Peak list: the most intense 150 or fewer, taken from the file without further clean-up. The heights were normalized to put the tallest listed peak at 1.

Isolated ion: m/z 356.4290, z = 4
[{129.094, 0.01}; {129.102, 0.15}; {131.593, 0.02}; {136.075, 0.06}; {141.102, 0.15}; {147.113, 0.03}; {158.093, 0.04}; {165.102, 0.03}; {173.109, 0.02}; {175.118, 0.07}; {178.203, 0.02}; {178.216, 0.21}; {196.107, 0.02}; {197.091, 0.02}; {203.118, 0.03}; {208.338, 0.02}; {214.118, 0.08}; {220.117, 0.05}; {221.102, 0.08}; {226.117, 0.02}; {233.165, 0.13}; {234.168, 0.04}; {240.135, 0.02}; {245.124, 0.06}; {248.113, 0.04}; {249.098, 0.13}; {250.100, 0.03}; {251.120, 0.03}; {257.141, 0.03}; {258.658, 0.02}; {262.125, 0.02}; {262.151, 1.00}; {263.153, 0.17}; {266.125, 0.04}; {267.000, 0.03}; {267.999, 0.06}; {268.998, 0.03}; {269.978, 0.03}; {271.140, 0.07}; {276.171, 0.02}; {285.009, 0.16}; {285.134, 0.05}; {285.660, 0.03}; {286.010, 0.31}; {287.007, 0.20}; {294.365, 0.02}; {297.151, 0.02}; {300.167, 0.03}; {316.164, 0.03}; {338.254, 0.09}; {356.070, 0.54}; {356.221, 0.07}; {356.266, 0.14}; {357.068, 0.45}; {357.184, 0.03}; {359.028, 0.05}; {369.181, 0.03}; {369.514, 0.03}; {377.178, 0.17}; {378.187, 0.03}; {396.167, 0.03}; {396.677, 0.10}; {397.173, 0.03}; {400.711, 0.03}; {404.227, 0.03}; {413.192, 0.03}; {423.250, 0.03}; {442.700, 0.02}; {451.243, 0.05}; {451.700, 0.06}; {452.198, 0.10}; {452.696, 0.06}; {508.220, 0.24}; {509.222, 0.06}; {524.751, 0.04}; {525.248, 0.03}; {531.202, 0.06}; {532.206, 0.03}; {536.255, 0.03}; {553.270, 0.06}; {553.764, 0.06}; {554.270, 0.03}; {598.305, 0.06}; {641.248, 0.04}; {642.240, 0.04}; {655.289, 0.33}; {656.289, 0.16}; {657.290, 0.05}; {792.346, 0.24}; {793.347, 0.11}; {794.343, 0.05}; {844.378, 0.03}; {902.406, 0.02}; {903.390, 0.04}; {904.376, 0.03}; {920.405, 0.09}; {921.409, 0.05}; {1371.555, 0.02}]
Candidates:
1) IFK[GG]QHFMDSR [0.99]
Mods: a diglycine remnant of ubiquitin on K3; Calculated monoisotopic mass: 1421.6874 Da; Mass error: -0.4 ppm; Matched intensity: 42%; Bond coverage: 7 of 9; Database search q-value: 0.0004; Source protein: Mitochondrial Rho GTPase 1 (RHOT1, Q8IXI2); Position in protein: 510-519; Organism: Homo sapiens; Neutral mass: 1421.687 Da
Matched peaks:
y1-NH3	158.093
y1	175.118
a2	233.165
a2 isotope	234.168
y2-NH3	245.124
internal HF-CO	257.141
y2	262.151
y2 isotope	263.153
internal QH	266.125
internal HF	285.134
y3	377.178
y6^2+	396.677
internal QHF	413.192
y7-H2O^2+	451.700
y4	508.220
y4 isotope	509.222
internal HFMD	531.202
internal HFMD isotope	532.206
y5	655.289
y5 isotope	656.289
y5 2nd isotope	657.290
y6	792.346
y6 isotope	793.347
y7	920.405
y7 isotope	921.409

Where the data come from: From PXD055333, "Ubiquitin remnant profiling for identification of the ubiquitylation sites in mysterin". Species: Homo sapiens. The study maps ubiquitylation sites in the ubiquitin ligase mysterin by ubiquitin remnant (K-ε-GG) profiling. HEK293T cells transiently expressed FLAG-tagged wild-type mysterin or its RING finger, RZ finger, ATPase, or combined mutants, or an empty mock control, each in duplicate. The protease here was trypsin. Measured on Orbitrap Fusion Lumos (HCD).